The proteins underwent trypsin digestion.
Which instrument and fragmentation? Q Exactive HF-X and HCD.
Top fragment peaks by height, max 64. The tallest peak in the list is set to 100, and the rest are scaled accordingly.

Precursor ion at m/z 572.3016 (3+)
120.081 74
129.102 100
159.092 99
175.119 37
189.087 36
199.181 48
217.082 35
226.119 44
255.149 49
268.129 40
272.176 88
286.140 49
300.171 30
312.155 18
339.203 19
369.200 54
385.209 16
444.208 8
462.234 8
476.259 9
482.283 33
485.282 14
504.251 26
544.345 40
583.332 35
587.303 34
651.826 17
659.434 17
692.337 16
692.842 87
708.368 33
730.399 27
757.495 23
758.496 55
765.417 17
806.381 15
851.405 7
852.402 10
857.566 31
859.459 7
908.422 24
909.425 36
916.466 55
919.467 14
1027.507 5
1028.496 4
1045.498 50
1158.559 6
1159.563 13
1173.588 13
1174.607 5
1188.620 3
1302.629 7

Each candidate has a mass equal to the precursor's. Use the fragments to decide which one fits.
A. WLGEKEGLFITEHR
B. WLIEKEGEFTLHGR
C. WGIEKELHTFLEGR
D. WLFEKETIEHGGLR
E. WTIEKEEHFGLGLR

WLIEKEGEFTLHGR, labeled B. The counts of b and y ions that match are 3 for A, 12 for B, 1 for C, 3 for D and 1 for E.

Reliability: almost certain
Explained peaks:
175.119	y1
369.200	y3
482.283	y4
583.332	y5
730.399	y6
916.466	y8
1045.498	y9
1173.588	y10
587.303	y10++
651.826	y11++
708.368	y12++
300.171	b2
1027.507	y9-H2O
272.176	a2
444.208	int. EKEG
120.081	immonium F
159.092	immonium W
Further peaks fit a co-eluting peptide: DTLPQLHGFAEGSGQR (3+), giving b2 217.082, y5 504.251, y8 851.405, y9 908.422, y11 1158.559